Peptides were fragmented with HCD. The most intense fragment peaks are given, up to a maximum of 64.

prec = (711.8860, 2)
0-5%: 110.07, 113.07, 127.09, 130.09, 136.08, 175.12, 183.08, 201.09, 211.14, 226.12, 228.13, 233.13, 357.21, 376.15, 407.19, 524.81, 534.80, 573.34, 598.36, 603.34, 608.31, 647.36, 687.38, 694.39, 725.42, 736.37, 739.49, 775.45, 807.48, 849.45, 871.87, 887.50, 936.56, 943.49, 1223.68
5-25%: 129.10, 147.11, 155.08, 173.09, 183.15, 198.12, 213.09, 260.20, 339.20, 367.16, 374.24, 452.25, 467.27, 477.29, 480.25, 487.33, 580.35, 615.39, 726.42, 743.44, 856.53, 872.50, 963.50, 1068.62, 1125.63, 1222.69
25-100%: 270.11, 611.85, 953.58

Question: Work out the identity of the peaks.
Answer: 147.11 -> y1; 260.20 -> y2; 374.24 -> y3; 487.33 -> y4; 615.39 -> y5; 743.44 -> y6; 856.53 -> y7; 953.58 -> y8; 477.29 -> y8++; 1068.62 -> y9; 534.80 -> y9++; 1125.63 -> y10; 1222.69 -> y11; 611.85 -> y11++; 647.36 -> y12++; 201.09 -> b2; 129.10 -> y1-H2O; 130.09 -> y1-NH3; 357.21 -> y3-NH3; 598.36 -> y5-NH3; 726.42 -> y6-NH3; 936.56 -> y8-NH3; 603.34 -> y11-NH3++; 183.08 -> b2-H2O; 173.09 -> a2; 127.09 -> int(PG-CO); 155.08 -> int(PG); 183.15 -> int(PI-CO); 211.14 -> int(PI); 213.09 -> int(DP); 226.12 -> int(APG); 228.13 -> int(LN); 270.11 -> int(PGD); 339.20 -> int(PIQ); 367.16 -> int(PGDP); 480.25 -> int(PGDPI); 580.35 -> int(PIQQL); 608.31 -> int(PGDPIQ)

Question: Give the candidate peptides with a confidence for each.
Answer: EAPGDPIQQLNLK
Assignment confidence: secure, 99%
Other candidates: none in contention

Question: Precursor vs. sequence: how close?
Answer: Theoretical m/z 711.8830; mass error +4.2 ppm.

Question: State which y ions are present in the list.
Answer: y1, y2, y3, y4, y5, y6, y7, y8, y9, y10, y11 and y12.

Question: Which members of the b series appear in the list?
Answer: b2.

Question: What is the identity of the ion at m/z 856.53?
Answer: Ion y7 is the peak at m/z 856.53: the last 7 residues (IQQLNLK), charge 1+.